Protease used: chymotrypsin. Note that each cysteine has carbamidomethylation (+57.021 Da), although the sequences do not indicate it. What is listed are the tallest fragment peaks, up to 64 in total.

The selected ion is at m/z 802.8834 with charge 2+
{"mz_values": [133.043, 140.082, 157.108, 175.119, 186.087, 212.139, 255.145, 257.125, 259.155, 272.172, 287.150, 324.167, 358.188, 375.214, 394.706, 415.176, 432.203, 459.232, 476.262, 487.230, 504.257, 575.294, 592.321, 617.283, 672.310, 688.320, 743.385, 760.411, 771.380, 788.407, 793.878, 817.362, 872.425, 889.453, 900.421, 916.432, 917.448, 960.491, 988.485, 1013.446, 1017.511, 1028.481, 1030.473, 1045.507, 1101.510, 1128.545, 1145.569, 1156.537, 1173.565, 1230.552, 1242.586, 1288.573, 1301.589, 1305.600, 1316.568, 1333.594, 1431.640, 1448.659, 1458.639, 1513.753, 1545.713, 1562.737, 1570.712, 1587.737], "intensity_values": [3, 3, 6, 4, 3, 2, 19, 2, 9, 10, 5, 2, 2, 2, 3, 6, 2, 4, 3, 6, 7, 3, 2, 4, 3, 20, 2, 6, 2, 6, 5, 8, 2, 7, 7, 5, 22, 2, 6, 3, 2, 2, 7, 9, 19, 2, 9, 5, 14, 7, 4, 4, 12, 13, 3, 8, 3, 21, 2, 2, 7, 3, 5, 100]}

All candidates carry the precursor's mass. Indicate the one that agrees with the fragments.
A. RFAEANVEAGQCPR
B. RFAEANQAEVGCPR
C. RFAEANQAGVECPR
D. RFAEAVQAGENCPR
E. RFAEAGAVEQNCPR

Option A: RFAEANVEAGQCPR. Ion types: b and y; matched: 23 for A, 14 for B, 14 for C, 13 for D and 14 for E.

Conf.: high, 99%
Peak assignments: b8+ 917.448, y13+ 1448.659, y6+ 688.320, y2-NH3+ 255.145, y10+ 1101.510, b11+ 1173.565, a12+ 1305.600, y12+ 1301.589, y2+ 272.172, a11+ 1145.569, b10+ 1045.507, b12+ 1333.594, y7+ 817.362, b4+ 504.257, b8-NH3+ 900.421, y11+ 1230.552, a8+ 889.453, y9+ 1030.473, b7+ 788.407, b4-NH3+ 487.230, y3-NH3+ 415.176, a7+ 760.411, y1-H2O+ 157.108, b9+ 988.485, precursor-H2O++ 793.878, b2-NH3+ 287.150, y8+ 916.432, b11-NH3+ 1156.537, b8++ 459.232, y5+ 617.283, y1+ 175.119, b5+ 575.294, b6-NH3+ 672.310, y9-NH3+ 1013.446, y13-NH3+ 1431.640, a4+ 476.262, b12-NH3+ 1316.568, AN internal 186.087, imm(C(cam)) 133.043, b7++ 394.706, a10+ 1017.511, AGQ internal 257.125, y3+ 432.203, b10-NH3+ 1028.481, a9+ 960.491, b3+ 375.214, b7-NH3+ 771.380, b3-NH3+ 358.188